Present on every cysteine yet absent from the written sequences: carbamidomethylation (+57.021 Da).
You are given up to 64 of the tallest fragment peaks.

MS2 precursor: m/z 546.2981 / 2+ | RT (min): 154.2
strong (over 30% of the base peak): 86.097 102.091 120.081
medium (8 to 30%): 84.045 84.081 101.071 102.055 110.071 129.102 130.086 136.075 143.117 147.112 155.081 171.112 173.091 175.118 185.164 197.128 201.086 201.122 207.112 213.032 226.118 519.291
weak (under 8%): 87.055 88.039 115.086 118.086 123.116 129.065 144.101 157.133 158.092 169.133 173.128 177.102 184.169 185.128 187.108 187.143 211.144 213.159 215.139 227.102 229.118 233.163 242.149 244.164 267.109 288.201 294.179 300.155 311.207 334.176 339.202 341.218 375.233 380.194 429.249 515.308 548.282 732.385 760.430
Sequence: SFPGALPQFK
Match probability: 0.99
Error: +0.5 ppm | Explained intensity: 45% | From protein: Myelin protein zero-like 1 like (mpzl1l, E7F7T2) | Protein's organism: Danio rerio | Order not shown by the fragments: S1-F2, G4-L6, P7-Q8
Marked peaks:
86.097  L/I immonium
120.081  F immonium
129.102  y1-H2O
84.081  K-NH3 immonium
84.045  Q-NH3 immonium
147.112  y1
519.291  y4
207.112  a2
226.118  internal-PGA
101.071  Q immonium
130.086  y1-NH3
429.249  y8^2
294.179  y2
760.430  y7
242.149  internal-GAL
339.202  internal-LPQ

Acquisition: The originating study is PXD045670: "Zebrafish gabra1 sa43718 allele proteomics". Organism(s): Danio rerio. Conditions of this sample: material: whole brain homogenate. Peptides were generated by digestion with trypsin. Measured on Q Exactive.